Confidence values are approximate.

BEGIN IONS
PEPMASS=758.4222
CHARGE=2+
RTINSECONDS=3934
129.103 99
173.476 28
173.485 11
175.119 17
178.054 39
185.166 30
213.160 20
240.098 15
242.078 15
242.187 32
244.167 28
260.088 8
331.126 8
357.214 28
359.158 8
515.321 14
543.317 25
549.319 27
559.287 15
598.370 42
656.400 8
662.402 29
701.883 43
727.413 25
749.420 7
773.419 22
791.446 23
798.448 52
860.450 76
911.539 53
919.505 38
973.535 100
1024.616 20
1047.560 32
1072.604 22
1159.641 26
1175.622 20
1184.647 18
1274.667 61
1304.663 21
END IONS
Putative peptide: LKDSVLSTINSNPK
Probability correct: 99%
Formula: C65H114N18O23; Precursor error: -0.4 ppm; Matched intensity: 50%; From protein: Type I secretion outer membrane protein, TolC family (DVU_1013, Q72DB6); Position in protein: 38-51; Protein's organism: Nitratidesulfovibrio vulgaris; Stretches of unproven order: T8-I9, N10-N12, P13-K14
Marked peaks: {"y1-H2O": 129.103, "b2": 242.187, "y2": 244.167, "b3": 357.214, "a5": 515.321, "b5": 543.317, "y5": 559.287, "b6": 656.400, "y13++": 701.883, "precursor-H2O++": 749.420, "y7": 773.419, "y8": 860.450, "y9": 973.535, "y10": 1072.604, "y11": 1159.641, "y12": 1274.667}
Looks chimeric with: LVEQQQELFNLR, charge 2, m/z 758.91; its peaks: y1 175.119, b2 213.160, y4 549.319, y5 662.402, y6 791.446, y7 919.505, y8 1047.560, y9 1175.622, y10 1304.663

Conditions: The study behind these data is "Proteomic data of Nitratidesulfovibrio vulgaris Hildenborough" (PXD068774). The sample material stems from Nitratidesulfovibrio vulgaris str. Hildenborough. Recorded for this sample: strain: Hildenborough DSM 644; material: whole cell pellet; treatment: no sulfamethoxazole; dose: 0 µM; medium: hydrogen, acetate, sulfate; time: day 31, late stationary phase; extract: tryptic digest of crude extract. Protease: trypsin. Mass spectrometer Orbitrap Fusion, fragmentation HCD.